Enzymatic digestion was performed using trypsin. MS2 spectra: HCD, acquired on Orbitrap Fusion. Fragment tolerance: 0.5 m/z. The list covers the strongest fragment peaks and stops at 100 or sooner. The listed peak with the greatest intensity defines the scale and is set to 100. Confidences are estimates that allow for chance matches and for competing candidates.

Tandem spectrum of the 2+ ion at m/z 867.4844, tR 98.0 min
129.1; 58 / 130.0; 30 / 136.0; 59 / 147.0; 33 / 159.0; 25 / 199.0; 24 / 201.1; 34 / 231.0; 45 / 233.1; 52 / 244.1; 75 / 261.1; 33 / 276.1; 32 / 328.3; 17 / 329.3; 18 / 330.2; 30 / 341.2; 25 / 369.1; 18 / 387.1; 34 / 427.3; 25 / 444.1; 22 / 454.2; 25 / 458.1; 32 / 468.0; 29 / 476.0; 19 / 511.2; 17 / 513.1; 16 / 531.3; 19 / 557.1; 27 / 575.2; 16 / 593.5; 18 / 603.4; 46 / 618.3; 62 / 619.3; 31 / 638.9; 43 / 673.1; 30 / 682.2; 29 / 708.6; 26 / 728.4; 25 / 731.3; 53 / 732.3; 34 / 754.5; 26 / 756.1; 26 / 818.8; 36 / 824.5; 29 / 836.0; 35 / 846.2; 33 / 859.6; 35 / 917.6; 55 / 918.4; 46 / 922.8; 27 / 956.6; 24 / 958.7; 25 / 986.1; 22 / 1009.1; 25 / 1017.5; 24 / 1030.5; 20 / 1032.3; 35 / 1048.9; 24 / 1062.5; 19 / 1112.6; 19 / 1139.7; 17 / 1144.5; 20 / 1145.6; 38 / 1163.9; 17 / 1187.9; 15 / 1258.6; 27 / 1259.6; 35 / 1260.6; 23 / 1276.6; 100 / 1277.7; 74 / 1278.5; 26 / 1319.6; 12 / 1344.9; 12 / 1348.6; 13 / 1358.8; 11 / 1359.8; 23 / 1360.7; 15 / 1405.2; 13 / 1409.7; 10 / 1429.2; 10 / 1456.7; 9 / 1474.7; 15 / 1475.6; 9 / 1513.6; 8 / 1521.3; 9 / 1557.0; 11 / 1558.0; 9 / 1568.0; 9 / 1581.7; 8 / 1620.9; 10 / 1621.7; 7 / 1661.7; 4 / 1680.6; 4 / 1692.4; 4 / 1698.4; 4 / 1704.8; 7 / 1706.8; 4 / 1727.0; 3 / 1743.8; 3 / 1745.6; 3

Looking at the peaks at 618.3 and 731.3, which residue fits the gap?
The match is leucine or isoleucine (L/I): gap 113.0, residue mass 113.1.

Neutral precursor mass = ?
A neutral mass of 1732.954 Da follows from (m/z − 1.00728) × 2.

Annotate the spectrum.
129.1 [y1-H2O+] | 147.0 [y1+] | 159.0 [Imm-W] | 233.1 [a2+] | 261.1 [b2+] | 458.1 [b4-H2O+] | 476.0 [b4+] | 531.3 [y5+] | 618.3 [y6+] | 619.3 [y6+ 13C] | 731.3 [y7+] | 917.6 [y8+] | 1030.5 [y9+] | 1144.5 [y10+] | 1258.6 [y11+] | 1359.8 [y12+] | 1360.7 [y12+ 13C] | 1456.7 [b13-H2O+ or y13-NH3+] | 1474.7 [b13+] | 1475.6 [b13+ 13C] | 1620.9 [y14+] | 1621.7 [y14+ 13C]

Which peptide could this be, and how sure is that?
{"IFNTNNLWISLSAIK": "firm"}